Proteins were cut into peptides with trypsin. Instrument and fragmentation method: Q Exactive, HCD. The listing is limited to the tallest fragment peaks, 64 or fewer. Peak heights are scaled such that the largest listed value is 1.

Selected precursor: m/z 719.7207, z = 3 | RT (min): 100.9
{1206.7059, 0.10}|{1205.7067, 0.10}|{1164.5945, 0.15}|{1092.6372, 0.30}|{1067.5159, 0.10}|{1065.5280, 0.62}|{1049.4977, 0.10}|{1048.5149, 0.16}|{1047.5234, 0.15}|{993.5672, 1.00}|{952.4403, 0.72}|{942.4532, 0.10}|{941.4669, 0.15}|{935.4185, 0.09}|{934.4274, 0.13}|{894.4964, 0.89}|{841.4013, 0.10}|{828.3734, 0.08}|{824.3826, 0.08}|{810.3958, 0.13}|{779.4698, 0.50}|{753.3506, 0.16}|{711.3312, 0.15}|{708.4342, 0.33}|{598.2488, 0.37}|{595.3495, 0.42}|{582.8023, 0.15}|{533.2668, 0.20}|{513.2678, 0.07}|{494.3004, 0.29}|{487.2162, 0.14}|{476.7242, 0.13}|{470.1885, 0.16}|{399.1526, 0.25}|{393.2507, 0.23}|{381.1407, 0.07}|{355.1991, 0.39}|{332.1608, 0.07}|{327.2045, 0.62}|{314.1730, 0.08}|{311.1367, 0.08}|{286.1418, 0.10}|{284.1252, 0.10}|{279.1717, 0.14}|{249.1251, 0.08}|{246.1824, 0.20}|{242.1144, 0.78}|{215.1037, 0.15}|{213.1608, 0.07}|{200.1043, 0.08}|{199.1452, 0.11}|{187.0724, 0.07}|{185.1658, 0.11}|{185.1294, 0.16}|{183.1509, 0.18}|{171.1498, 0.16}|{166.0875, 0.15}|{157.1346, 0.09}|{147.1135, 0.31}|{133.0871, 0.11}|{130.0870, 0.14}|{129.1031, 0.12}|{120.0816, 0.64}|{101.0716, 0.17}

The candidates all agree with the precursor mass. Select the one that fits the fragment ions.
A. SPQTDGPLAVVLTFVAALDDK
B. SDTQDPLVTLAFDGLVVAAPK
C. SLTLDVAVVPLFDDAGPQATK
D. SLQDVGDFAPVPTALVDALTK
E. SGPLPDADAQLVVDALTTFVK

E; SGPLPDADAQLVVDALTTFVK.

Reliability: firm, 99%
What each peak is:
mz,ion
147.1135,y1
246.1824,y2
393.2507,y3
494.3004,y4
595.3495,y5
708.4342,y6
779.4698,y7
894.4964,y8
993.5672,y9
1092.6372,y10
242.1144,b3
355.1991,b4
753.3506,b8
824.3826,b9
952.4403,b10
1065.5280,b11
1164.5945,b12
129.1031,y1-18
130.0870,y1-17
934.4274,b10-18
935.4185,b10-17
1047.5234,b11-18
327.2045,a4
157.1346,internal AL-28
171.1498,internal VV-28
185.1294,internal AL
185.1658,internal LV-28
187.0724,internal DA
199.1452,internal VV
200.1043,internal AQ
213.1608,internal LV
215.1037,internal VD
249.1251,internal TF
284.1252,internal PDA
286.1418,internal VDA
314.1730,internal VVD
399.1526,internal PDAD
470.1885,internal PDADA
598.2488,internal PDADAQ
101.0716,imm(Q)
120.0816,imm(F)